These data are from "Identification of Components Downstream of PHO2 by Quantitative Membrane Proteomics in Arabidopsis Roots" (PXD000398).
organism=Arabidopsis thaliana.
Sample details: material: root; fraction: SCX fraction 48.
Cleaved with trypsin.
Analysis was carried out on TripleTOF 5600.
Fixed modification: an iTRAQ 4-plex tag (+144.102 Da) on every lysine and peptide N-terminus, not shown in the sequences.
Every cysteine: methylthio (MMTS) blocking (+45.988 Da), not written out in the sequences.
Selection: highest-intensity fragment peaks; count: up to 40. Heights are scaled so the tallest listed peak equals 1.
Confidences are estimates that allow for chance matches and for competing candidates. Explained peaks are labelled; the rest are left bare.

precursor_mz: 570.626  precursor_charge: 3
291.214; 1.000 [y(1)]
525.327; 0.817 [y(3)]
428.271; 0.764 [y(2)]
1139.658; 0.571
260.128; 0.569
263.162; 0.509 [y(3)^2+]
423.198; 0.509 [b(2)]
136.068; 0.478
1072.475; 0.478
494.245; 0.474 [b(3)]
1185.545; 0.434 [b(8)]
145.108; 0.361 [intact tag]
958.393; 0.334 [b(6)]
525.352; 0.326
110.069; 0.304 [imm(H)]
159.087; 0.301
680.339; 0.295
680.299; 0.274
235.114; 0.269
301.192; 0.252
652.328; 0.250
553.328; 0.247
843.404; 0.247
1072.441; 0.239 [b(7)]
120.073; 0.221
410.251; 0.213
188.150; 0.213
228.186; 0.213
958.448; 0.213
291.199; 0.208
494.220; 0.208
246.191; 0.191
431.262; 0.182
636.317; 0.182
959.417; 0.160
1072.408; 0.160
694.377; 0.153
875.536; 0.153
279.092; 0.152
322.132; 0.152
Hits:
1) DYAWYDNIPHK, 99%
Modifications: only the fixed ones | Chemical formula: C75[13C]6H112N18[15N]2O21 | Calculated mass: 1708.8453 Da | Neutral mass: 1708.856 Da | Order not fixed by the main ion series: D1-Y2, W4-D6